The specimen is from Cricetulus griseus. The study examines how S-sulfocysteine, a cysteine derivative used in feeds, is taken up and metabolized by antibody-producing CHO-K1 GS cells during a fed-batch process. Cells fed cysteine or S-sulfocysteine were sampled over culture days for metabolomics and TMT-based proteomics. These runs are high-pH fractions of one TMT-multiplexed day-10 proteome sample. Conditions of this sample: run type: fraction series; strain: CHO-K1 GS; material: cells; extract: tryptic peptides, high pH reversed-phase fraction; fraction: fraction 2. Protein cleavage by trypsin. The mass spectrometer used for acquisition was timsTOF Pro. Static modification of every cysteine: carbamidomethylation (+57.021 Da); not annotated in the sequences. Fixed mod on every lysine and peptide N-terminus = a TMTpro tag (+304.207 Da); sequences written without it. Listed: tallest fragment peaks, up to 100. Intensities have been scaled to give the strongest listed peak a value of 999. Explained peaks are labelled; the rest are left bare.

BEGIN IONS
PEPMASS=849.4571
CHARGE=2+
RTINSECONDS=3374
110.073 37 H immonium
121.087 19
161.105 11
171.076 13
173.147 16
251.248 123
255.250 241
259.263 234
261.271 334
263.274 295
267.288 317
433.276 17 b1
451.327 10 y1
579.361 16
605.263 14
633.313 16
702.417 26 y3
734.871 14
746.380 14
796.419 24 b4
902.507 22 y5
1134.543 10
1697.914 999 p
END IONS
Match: QFTDAEHNK
Confidence: fairly high
Not ruled out: n/a
Elemental formula: C62[13C]14H118N16[15N]4O23; Cleavages seen: 4 of 8; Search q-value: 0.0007